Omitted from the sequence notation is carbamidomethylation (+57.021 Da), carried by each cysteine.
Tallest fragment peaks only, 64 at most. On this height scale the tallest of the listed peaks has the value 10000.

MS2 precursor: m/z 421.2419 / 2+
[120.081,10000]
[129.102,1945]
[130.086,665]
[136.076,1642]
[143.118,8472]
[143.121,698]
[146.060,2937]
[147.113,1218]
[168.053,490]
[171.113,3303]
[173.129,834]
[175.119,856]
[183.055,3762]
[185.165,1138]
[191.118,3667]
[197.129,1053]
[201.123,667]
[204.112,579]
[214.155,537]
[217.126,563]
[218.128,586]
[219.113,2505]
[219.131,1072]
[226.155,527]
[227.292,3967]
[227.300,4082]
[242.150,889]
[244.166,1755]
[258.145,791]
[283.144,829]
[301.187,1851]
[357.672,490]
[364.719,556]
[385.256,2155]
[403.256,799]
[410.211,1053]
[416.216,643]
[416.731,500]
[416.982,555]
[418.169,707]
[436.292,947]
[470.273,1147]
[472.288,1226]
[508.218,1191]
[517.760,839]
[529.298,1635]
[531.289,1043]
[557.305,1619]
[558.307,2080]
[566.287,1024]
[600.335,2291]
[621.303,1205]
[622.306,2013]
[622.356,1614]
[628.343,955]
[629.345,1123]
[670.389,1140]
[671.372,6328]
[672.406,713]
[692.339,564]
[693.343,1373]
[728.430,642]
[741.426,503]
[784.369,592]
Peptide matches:
#1 GLAALDGPK | near certain, 99%
Elemental formula: C37H64N10O12
Calculated mass: 840.4705 Da
Error: -1.5 ppm
Backbone bonds with an ion: 7 of 8
Protein match: Cytochrome P450 4X1 (CYP4X1, Q8N118)
Protein positions: 124-132
Species: Homo sapiens
Precursor neutral mass: 840.469 Da
Residues whose order the peaks leave open: G1-L2
Fragment assignments: y1 +K = 147.113, y2 +P = 244.166, y3 +G = 301.187, y4 +D = 416.216, y5 +L = 529.298, y6 +A = 600.335, y7 +A = 671.372, b2 +GL = 171.113, b3 +A = 242.150, y1-H2O = 129.102, y1-NH3 = 130.086, y2-H2O = 226.155, a2 = 143.118, a3 = 214.155

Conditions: Sample from Homo sapiens. The digesting enzyme was trypsin. Fragmentation: HCD; instrument: Orbitrap Exploris 480.